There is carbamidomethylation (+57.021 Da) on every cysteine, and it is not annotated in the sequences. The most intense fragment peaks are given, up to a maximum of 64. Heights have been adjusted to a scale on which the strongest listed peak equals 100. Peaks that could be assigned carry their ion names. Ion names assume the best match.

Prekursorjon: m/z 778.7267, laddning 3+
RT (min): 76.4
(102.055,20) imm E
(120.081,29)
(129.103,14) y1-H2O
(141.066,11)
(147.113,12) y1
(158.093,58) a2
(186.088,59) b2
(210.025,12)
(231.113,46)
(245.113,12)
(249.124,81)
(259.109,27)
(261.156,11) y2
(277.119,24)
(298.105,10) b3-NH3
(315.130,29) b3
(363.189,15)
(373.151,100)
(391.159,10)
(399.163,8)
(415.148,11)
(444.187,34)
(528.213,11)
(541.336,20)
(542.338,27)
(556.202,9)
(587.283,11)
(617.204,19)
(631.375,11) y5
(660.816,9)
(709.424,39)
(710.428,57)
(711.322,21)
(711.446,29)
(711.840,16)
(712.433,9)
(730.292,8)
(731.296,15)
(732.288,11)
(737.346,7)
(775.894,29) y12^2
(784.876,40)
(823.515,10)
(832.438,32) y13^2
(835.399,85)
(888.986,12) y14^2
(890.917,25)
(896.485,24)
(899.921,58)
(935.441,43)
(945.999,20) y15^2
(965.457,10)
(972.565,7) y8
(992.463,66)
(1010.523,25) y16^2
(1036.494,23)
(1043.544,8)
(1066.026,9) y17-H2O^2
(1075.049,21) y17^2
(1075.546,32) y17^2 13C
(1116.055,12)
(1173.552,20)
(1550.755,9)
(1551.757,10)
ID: NAEENLIYDYHLIDKLENK
Certainty: high
PTMs: none; Formula: C104H160N26O35; Theoretical neutral mass: 2333.1539 Da; Bond coverage: 10 of 18; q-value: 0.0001; From protein: Transcobalamin-1 (TCN1, P20061); Observed mass: 2333.158 Da

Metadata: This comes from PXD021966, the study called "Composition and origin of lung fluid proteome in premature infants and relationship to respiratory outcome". The sample analysed here came from Homo sapiens. Recorded for this sample: material: tracheal aspirate; clinical group: intubated premature infant with lung injury. Enzymatic digestion was performed using trypsin. MS instrument: Q Exactive | fragmentation: HCD.